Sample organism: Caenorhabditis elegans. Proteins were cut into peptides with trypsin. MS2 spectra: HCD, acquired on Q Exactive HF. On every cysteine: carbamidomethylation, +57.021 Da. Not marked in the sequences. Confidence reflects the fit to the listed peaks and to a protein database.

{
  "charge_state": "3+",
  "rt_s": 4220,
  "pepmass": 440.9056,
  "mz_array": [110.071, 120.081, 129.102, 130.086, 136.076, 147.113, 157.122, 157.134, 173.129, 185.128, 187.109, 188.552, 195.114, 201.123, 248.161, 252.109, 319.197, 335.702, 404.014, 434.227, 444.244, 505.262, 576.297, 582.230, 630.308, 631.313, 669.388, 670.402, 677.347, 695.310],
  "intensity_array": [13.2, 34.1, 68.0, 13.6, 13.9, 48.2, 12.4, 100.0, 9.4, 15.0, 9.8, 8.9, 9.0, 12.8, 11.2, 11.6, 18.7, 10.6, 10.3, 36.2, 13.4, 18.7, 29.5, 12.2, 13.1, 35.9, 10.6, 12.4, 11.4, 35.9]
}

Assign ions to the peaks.
y_1-18 129.10 | y_1-17 130.09 | y_1 147.11 | y_2 248.16 | y_3 319.20 | y_4 434.23 | b_4 444.24 | y_5 505.26 | y_6 576.30 | y_7 677.35

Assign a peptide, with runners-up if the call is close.
TKDVLSTAADATK 99%

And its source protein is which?
Antitoxin (tpan-1, Q9XXE2), residues 16 to 28.

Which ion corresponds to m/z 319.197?
The signal at m/z 319.197 is annotated y_3: the last 3 residues (ATK), charge 1+.

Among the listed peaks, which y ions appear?
y1, y2, y3, y4, y5, y6 and y7.

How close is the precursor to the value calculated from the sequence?
That is an error of +1.3 ppm, since the calculated m/z is 440.9050.